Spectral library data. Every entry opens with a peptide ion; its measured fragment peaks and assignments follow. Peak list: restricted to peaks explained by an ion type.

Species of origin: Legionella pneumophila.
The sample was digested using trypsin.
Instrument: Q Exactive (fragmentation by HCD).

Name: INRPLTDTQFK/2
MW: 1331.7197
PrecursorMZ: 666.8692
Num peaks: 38
101.072 13 Imm-Q
120.081 58 Imm-F
129.103 63 y1-18
130.087 33 y1-17
147.113 60 y1
212.103 5 TQ-18 internal
228.135 10 b2
230.114 17 TQ internal
276.171 10 y2-18
294.182 79 y2
356.241 4 a3
367.209 4 b3-17
384.236 39 b3
404.230 7 y3-18
405.214 12 y3-17
405.727 4 b7^2
422.240 5 y3
447.247 11 b8-18^2
456.251 12 b8^2
511.276 7 b9-18^2
520.281 7 b9^2
523.289 57 y4
593.817 4 b10^2
594.373 9 b5
610.326 5 y10^2
638.314 5 y5
657.863 15 precursor-18^2
658.357 20 precursor-17^2
695.421 9 b6
739.364 8 y6
810.449 100 b7
893.486 9 b8-18
911.496 26 b8
949.501 29 y8
1011.560 22 a9
1039.555 80 b9
1158.629 27 a10
1186.624 29 b10
Confidence in the match: very high

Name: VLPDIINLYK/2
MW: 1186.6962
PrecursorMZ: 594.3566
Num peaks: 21
129.102 20 y1-18
130.086 10 y1-17
136.076 24 Imm-Y
147.113 21 y1
185.165 100 a2
213.160 29 b2
310.175 13 y2
326.171 26 LPD internal
341.218 10 IIN internal
391.197 4 NLY internal
423.260 7 y3
439.255 9 LPDI internal
488.279 95 y8^2
537.302 21 y4
553.298 13 PDIIN internal
650.387 28 y5
666.382 16 PDIINL internal
763.471 36 y6
878.498 53 y7
958.524 4 y8-17
975.550 75 y8
Confidence in the match: very high